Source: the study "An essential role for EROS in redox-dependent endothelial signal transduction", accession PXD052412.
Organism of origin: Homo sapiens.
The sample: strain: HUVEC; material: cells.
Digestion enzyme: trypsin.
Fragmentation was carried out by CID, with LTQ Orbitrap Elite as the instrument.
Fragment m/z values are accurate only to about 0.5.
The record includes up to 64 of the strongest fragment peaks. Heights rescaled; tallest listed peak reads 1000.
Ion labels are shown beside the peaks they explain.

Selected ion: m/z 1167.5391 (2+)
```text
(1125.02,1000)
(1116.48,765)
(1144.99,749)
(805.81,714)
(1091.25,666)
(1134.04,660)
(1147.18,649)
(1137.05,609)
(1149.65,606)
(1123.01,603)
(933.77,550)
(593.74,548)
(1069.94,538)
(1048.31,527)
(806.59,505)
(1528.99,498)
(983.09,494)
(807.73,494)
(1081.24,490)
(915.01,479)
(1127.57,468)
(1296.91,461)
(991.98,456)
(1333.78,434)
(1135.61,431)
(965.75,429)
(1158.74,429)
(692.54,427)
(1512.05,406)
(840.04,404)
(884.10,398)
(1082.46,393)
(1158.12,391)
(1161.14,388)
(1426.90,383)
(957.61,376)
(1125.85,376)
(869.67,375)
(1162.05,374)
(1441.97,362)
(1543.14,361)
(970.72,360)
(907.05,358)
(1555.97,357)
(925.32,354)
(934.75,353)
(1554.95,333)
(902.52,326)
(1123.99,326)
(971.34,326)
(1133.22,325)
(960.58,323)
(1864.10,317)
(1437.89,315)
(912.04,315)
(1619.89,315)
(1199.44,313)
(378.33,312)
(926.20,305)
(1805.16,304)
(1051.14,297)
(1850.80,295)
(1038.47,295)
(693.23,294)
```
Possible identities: unidentified
Observed mass: 2333.064 Da